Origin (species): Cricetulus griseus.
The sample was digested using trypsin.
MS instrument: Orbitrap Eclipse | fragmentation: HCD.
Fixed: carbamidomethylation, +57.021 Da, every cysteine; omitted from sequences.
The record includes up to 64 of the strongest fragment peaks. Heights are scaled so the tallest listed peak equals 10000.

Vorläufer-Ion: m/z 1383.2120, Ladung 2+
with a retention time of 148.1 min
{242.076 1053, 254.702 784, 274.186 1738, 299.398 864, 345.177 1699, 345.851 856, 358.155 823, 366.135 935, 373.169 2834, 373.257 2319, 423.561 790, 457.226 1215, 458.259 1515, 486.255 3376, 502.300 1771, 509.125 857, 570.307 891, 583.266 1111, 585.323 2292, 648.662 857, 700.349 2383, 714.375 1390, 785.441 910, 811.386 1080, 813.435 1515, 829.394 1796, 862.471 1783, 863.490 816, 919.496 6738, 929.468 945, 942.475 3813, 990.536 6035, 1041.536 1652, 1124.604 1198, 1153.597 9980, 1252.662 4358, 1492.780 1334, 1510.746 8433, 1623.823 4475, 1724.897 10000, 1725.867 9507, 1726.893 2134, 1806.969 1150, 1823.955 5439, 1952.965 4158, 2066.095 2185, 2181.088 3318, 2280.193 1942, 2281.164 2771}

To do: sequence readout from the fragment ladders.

Precursor at m/z 1383.2120 and 2+, hence neutral mass 2764.409 Da.

y series from the C-terminal end, starting value H2O + H+ (19.018):
y2 274.186: +255.168 = maybe R + V; order not shown
y3 373.257: +99.071 = V
y4 502.300: +129.043 = E
y ion 862.471: +360.171 = an unread stretch
y ion 919.496: +57.025 = G
y ion 990.536: +71.040 = A
y ion 1153.597: +163.061 = Y
y ion 1252.662: +99.065 = V
y ion 1510.746: +258.084 = possibly E + E
y ion 1623.823: +113.077 = L/I
y ion 1823.955: +200.132 = maybe L/I + S, or T + V; order not shown
y ion 2066.095: +242.140 = maybe E + L/I, or K + N; order not shown
y ion 2280.193: +214.098 = maybe D + V; order not shown
Beyond the last y ion, up to the whole peptide (MH+): 485.22 = an unread stretch

b ions in order from the N-terminus, measured from a proton (1.007):
b ion 373.169: +372.162 = possibly W + W
b ion 486.255: +113.086 = L/I
b ion 585.323: +99.068 = V
b ion 700.349: +115.026 = D
b ion 813.435: +113.086 = L/I
b ion 942.475: +129.040 = E
b ion 1041.536: +99.061 = V

b 1041.536 plus y 1623.823 differs from the neutral mass plus two protons by 101.06 = T

Reading, N- to C-terminus: (372.162 Da)LVDLEVTL(258.084 Da)VYAG(360.171 Da)EV(255.168 Da) (unresolved stretches are given as masses). L stands for leucine or isoleucine, which have the same mass.

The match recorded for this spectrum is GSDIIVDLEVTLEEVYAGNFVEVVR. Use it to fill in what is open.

Gap 372.162 -> GSDI (372.164)
Gap 258.084 -> EE (258.085)
Gap 360.171 -> NFV (360.180)
Gap 255.168 -> VR (255.170)
The whole peptide comes to 2764.417 Da, against 2764.409 measured.

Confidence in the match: confident, 99%
Ion assignments:
m/z 274.186: y2
m/z 373.257: y3
m/z 502.300: y4
m/z 862.471: y7
m/z 919.496: y8
m/z 990.536: y9
m/z 1153.597: y10
m/z 1252.662: y11
m/z 1510.746: y13
m/z 1623.823: y14
m/z 1724.897: y15
m/z 1823.955: y16
m/z 1952.965: y17
m/z 2066.095: y18
m/z 2181.088: y19
m/z 2280.193: y20
m/z 373.169: b4
m/z 486.255: b5
m/z 585.323: b6
m/z 700.349: b7
m/z 813.435: b8
m/z 942.475: b9
m/z 1041.536: b10
m/z 242.076: b3-H2O
m/z 345.177: a4
m/z 458.259: a5
m/z 785.441: a8
m/z 457.226: int(VDLE)